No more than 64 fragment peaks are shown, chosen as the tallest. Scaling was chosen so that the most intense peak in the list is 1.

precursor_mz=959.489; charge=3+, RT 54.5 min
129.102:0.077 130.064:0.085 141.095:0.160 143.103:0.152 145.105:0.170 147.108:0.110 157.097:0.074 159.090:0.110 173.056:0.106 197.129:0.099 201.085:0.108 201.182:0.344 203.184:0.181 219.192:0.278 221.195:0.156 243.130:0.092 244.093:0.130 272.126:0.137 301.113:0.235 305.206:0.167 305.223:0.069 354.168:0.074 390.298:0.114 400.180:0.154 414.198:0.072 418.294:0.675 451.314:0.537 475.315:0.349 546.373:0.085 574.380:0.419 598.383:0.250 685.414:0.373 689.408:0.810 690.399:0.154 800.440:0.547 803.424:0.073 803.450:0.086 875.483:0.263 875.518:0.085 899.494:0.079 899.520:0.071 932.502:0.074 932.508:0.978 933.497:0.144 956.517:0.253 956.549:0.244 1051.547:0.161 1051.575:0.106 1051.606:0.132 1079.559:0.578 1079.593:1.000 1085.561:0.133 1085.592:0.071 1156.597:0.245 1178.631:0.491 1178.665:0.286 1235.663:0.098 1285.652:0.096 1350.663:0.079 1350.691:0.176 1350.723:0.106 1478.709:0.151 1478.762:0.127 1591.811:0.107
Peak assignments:
129.102 → int GV-CO
157.097 → int GV
159.090 → imm. W
173.056 → int GD
201.085 → int EA
243.130 → int LE
244.093 → int DQ
301.113 → int GDQ
390.298 → a1
400.180 → int VGDQ
414.198 → int GDQL
418.294 → b1
451.314 → y1
475.315 → b2
574.380 → b3
598.383 → y2
685.414 → y3
689.408 → b4
800.440 → y4
875.483 → b5
899.520 → y5
932.508 → b6
956.517 → y6
1051.575 → a7
1079.593 → b7
1085.561 → y7
1156.597 → y8
1178.665 → b8
1235.663 → b9
1285.652 → y9
1350.691 → b10
1478.762 → b11
1591.811 → b12
Top hit: [+304.2054]-LGVDWGFVGDQLEAEGVDSFK[+304.2054]
Assignment confidence: 0.99
Not ruled out: none
PTMs: an iTRAQ 8-plex tag on the N-terminus and an iTRAQ 8-plex tag on K21
Theoretical neutral mass: 2875.4853 Da
Intensity explained: 65%
Bonds covered: 20 of 20
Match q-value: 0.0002
Protein's organism: Arachis hypogaea
Measured neutral mass: 2875.445 Da
Order not fixed by the main ion series: none

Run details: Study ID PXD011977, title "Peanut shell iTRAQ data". The sample analysed here came from Arachis hypogaea. The digest was prepared with trypsin. MS used: TripleTOF 5600.